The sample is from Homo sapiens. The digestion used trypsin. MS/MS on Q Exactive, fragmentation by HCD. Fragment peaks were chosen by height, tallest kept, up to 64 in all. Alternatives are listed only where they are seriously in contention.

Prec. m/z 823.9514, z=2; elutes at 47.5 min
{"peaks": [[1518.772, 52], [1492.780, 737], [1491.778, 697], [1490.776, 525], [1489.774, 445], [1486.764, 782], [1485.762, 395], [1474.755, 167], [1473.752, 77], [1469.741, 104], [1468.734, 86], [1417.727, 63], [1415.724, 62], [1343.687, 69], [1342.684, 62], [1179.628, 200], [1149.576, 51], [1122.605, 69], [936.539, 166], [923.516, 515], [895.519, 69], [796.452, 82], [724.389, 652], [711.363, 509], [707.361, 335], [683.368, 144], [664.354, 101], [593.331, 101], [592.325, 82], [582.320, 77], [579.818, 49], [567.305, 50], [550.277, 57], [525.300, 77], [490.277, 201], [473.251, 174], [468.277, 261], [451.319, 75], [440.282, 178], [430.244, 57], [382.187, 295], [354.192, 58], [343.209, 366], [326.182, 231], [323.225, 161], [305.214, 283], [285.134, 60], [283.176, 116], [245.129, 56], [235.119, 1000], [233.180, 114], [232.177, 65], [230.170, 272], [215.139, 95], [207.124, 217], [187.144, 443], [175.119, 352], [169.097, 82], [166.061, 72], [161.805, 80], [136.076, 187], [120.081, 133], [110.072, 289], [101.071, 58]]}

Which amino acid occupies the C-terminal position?
The residue is arginine (R).

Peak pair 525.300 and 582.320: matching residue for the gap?
Difference 57.020, in line with glycine (G) (residue mass 57.021).

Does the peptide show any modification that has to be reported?
Yes. The peptide carries the following: a TMTpro tag on the N-terminus.

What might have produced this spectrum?
(tmtpro)-YGGELVPHFPAR
Est. probability: 0.99

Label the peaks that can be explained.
{"175.119": "y1", "343.209": "y3", "490.277": "y4", "724.389": "y6", "936.539": "y8", "1122.605": "y10", "1179.628": "y11", "468.277": "b1", "525.300": "b2", "582.320": "b3", "711.363": "b4", "923.516": "b6", "326.182": "y3-NH3", "473.251": "y4-NH3", "707.361": "y6-NH3", "440.282": "a1", "683.368": "a4", "895.519": "a6", "382.187": "int PHF", "550.277": "int PHFPA", "110.072": "H immonium", "120.081": "F immonium", "136.076": "Y immonium", "305.214": "tag ion"}